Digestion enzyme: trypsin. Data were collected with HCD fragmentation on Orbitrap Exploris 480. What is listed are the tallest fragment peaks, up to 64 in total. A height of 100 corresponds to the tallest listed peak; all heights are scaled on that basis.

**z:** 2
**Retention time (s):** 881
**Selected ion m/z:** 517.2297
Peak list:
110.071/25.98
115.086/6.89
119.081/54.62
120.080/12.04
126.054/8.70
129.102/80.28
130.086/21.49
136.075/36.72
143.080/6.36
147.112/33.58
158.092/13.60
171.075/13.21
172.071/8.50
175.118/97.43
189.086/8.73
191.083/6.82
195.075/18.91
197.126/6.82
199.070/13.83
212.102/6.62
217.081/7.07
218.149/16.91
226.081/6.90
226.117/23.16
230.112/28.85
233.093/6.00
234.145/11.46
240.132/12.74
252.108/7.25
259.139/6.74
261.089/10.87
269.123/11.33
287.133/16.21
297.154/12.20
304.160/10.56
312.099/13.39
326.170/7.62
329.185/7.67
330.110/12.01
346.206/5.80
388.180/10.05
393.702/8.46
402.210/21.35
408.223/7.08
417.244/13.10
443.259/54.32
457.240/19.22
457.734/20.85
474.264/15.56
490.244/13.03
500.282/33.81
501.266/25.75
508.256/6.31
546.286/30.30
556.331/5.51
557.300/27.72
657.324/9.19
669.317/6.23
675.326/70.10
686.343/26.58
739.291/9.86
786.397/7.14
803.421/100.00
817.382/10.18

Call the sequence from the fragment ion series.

The 2+ precursor ion, m/z 517.2297, has neutral mass 1032.445 Da.

The y series is read from the C-terminus and starts from water plus a proton (19.018):
y1 147.112: +128.094 = K
y2 218.149: +71.037 = A
y3 346.206: +128.057 = Q
y4 443.259: +97.053 = P
y5 557.300: +114.041 = N
y6 686.343: +129.043 = E
y7 817.382: +131.039 = M
Delta (MH+ - last y): 216.07 = a gap, perhaps D + T, or E + S

Combined: [216.07 Da]MENPQAK. These steps give only the mass of each gap.

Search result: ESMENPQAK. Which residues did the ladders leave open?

216.07 = ES (calculated 216.075)
The whole peptide comes to 1032.455 Da, against 1032.445 measured.

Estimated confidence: 0.99
Matched peaks:
mz,ion
129.102,y1-H2O
130.086,y1-NH3
147.112,y1
189.086,a2
199.070,b2-H2O
217.081,b2
218.149,y2
330.110,b3-H2O
346.206,y3
443.259,y4
557.300,y5
669.317,y6-NH3
686.343,y6
817.382,y7